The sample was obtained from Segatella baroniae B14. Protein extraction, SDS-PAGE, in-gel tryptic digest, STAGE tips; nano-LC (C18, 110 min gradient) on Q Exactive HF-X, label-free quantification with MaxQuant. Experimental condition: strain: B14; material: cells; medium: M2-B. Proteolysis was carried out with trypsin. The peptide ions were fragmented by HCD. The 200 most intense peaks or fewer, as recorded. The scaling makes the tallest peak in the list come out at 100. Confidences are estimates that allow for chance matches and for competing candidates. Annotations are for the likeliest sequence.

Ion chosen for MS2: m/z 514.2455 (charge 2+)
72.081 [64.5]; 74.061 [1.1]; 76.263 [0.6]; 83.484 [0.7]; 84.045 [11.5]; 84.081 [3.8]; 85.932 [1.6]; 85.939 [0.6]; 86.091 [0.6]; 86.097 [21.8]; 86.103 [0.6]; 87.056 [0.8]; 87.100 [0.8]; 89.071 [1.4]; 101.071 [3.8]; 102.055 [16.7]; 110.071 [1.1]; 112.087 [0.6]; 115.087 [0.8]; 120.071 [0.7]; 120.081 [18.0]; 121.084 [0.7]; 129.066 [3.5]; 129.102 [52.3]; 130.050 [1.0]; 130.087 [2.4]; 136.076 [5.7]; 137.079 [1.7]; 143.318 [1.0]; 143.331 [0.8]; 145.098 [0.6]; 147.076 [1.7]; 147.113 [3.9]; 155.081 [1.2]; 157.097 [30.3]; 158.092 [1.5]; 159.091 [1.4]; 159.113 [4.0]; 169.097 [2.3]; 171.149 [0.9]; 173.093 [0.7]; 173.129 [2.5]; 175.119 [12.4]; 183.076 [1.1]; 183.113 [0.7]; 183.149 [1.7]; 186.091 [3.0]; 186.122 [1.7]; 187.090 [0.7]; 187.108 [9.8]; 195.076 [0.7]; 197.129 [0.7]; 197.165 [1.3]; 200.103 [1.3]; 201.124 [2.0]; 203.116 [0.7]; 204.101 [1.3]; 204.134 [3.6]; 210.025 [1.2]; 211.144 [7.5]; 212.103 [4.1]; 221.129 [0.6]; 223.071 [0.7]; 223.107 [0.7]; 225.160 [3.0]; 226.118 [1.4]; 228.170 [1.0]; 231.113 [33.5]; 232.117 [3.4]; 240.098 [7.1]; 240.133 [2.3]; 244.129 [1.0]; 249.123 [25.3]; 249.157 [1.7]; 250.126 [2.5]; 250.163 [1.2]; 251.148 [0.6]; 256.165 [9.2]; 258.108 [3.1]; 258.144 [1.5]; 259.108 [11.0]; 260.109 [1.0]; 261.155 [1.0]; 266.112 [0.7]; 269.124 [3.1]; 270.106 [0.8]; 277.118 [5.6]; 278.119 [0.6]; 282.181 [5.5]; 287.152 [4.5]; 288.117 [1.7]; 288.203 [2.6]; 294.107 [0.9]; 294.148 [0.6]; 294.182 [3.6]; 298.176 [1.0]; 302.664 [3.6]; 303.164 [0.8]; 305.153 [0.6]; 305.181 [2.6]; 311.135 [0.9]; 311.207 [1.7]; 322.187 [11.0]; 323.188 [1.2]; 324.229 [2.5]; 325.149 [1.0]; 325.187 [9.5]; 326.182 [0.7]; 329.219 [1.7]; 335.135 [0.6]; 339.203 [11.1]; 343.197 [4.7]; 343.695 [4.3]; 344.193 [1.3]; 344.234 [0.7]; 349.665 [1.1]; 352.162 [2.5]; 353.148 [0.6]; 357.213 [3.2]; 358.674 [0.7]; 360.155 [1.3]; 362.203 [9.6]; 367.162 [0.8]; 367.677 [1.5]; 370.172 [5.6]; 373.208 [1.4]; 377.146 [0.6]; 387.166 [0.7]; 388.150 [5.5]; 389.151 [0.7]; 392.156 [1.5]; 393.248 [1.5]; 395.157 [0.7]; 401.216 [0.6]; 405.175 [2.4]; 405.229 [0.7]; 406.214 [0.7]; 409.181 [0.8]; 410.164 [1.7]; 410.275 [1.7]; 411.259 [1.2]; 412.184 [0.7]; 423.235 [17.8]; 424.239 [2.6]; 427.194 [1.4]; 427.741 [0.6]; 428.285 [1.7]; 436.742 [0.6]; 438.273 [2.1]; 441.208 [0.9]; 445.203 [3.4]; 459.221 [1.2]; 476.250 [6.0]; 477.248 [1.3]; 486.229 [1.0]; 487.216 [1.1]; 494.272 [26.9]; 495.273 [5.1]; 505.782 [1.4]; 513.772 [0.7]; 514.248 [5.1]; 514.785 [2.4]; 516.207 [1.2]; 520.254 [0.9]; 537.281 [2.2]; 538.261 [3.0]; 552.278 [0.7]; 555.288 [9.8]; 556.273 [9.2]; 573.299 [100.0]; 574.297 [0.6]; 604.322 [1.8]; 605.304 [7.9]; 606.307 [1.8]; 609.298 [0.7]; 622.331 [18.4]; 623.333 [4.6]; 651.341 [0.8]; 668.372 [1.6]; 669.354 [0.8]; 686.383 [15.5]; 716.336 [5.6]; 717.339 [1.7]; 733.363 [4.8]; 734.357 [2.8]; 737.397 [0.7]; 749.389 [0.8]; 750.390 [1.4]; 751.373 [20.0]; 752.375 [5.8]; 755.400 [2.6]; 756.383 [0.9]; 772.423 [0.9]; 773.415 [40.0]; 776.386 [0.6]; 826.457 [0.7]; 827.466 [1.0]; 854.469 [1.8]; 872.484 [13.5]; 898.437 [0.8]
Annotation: 175.119 y1 +R; 322.187 y2 +F; 423.235 y3 +T; 494.272 y4 +A; 622.331 y5 +Q; 751.373 y6 +E; 898.437 y7 +F; 277.118 b2 +EF; 158.092 y1-NH3; 405.229 y3-H2O; 604.322 y5-H2O; 605.304 y5-NH3; 302.664 y5-H2O++; 733.363 y6-H2O; 367.677 y6-NH3++; 441.208 y7-NH3++; 259.108 b2-H2O; 388.150 b3-H2O; 516.207 b4-H2O; 102.055 a1; 249.123 a2; 514.248 prec++; 387.166 internal-FEQ-H2O; 405.175 internal-FEQ; 74.061 imm T; 84.045 imm E-H2O; 101.071 imm Q; 112.087 imm R-NH3; 120.081 imm F; 121.084 imm F M+1; 250.126 a2 M+1; 260.109 b2-H2O M+1; 278.119 b2 M+1; 303.164 y5-H2O++ M+1; 323.188 y2 M+1; 389.151 b3-H2O M+1; 424.239 y3 M+1; 495.273 y4 M+1; 606.307 y5-NH3 M+1; 623.333 y5 M+1; 752.375 y6 M+1
Top candidate: EFEQATFR (prob. 0.99)
Mods: none; Error: -0.6 ppm; Cleavages seen: 7 of 7; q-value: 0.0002; Measured neutral mass: 1026.476 Da; Order not shown by the fragments: none